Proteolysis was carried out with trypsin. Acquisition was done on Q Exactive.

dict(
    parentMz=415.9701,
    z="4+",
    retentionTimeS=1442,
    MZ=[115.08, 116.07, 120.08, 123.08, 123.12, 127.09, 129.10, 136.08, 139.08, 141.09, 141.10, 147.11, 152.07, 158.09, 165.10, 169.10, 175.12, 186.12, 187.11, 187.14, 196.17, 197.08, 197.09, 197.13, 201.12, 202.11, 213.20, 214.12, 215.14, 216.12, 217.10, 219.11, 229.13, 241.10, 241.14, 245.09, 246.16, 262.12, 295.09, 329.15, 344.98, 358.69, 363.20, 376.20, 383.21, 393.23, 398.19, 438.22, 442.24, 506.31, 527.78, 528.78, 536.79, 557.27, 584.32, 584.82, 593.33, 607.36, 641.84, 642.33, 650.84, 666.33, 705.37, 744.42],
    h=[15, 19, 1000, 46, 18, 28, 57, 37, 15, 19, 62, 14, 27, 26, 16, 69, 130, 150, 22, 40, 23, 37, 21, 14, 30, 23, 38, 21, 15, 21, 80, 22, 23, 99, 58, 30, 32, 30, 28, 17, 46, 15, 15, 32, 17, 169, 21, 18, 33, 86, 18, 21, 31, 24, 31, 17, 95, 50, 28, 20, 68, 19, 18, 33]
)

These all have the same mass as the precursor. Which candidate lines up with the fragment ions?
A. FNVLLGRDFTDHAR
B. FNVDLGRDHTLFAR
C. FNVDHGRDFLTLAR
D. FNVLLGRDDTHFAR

Answer: B
Ion matches (b and y): 4 for A, 10 for B, 5 for C and 5 for D.

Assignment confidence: 0.99
Ion assignments: {"y1": 175.12, "y2": 246.16, "y3": 393.23, "y4": 506.31, "y5": 607.36, "y6": 744.42, "y9^2": 536.79, "y10^2": 593.33, "y11^2": 650.84, "b2": 262.12, "y1-17": 158.09, "y2-17": 229.13, "y3-17": 376.20, "y9-18^2": 527.78, "y10-18^2": 584.32, "y10-17^2": 584.82, "y11-18^2": 641.84, "y11-17^2": 642.33, "b2-17": 245.09, "int(NV-28)": 186.12, "int(TL-28)": 187.14, "int(TL-18)": 197.13, "int(NV)": 214.12, "int(TL)": 215.14, "int(FA)": 219.11, "int(DLGR)": 442.24, "imm(F)": 120.08}